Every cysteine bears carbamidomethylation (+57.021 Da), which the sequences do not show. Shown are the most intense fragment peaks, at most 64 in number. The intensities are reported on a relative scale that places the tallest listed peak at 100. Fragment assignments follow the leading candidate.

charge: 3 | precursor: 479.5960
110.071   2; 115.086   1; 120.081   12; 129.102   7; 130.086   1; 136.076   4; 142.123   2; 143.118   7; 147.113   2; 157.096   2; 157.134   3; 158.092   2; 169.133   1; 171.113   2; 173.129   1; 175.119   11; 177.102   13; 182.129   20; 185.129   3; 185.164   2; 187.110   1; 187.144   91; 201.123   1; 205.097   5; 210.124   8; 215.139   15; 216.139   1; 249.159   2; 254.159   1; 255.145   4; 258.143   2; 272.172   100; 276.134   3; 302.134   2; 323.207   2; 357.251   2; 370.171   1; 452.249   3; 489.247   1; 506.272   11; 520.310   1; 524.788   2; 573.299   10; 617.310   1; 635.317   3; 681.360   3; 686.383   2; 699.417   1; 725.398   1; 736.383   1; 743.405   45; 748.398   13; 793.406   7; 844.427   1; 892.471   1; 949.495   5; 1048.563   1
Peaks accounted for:
mz,ion
120.081,immonium F
129.102,y1-H2O
130.086,y1-NH3
147.113,y1
177.102,a2
205.097,b2
276.134,b3
520.310,y5
524.788,y11++
736.383,y7
793.406,y8
892.471,y9
949.495,y10
1048.563,y11
Candidates:
#1 GFALVGVGSEASSKK (0.90)
Modifications: none; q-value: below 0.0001; From protein: Cleavage and polyadenylation specificity factor subunit 6 (CPSF6, Q16630); Residues: 125-139; Measured neutral mass: 1435.766 Da; Order taken from the database: G1-F2, S9-E10, A11-K14

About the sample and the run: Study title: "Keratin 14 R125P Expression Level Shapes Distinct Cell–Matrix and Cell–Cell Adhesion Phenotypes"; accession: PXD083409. The material is from Homo sapiens. Cells grown 72 h, crosslinked with DTBP, lysed in RIPA, cell bodies washed off, adhesion complexes scraped, acetone-precipitated, in-gel trypsin digested; nanoLC-MS/MS (UltiMate 3000, Q Exactive HF, 60 min gradient), Mascot/Scaffold spectral counting. Cleavage enzyme: trypsin. Measured on Q Exactive HF.